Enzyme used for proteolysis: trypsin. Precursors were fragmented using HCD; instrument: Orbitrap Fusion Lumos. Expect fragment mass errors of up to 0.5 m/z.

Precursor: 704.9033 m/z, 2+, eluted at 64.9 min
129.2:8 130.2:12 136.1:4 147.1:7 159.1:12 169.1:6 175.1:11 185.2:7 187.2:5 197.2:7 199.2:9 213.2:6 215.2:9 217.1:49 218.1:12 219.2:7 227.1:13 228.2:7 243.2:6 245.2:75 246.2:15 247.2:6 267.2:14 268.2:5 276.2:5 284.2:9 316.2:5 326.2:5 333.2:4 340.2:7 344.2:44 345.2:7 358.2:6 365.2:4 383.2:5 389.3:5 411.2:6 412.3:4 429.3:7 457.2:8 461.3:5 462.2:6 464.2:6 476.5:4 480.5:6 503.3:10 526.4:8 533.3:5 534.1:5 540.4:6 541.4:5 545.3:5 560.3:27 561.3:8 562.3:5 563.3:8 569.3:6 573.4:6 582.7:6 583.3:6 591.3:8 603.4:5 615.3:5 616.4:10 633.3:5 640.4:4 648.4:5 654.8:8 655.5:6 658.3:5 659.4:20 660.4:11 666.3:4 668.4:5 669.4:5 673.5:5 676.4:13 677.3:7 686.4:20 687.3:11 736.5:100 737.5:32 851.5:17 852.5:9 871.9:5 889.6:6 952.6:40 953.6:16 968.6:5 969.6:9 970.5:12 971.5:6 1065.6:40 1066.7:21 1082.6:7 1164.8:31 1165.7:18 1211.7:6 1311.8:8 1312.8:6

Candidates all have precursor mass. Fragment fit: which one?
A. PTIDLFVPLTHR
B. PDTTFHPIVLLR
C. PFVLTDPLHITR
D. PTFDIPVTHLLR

Candidate C: PFVLTDPLHITR. Per candidate, the matched b and y ions number 6 for A, 5 for B, 17 for C and 6 for D.

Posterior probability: 0.99
What each peak is: 736.5 = y(6) | 245.2 = b(2) | 217.1 = a(2) | 344.2 = b(3) | 952.6 = y(8) | 1065.6 = y(9) | 737.5 = y(6)+i | 1164.8 = y(10) | 1066.7 = y(9)+i | 1165.7 = y(10)+i | 851.5 = y(7) | 953.6 = y(8)+i | 227.1 = b(2)-H2O | 175.1 = y(1) | 852.5 = y(7)+i | 457.2 = b(4) | 526.4 = y(4) | 1311.8 = y(11) | 429.3 = a(4) | 540.4 = b(5)-H2O | 655.5 = b(6)-H2O | 1312.8 = y(11)+i | 326.2 = b(3)-H2O | 276.2 = y(2) | 533.3 = y(9)^2 | 389.3 = y(3) | 673.5 = b(6) | 316.2 = a(3)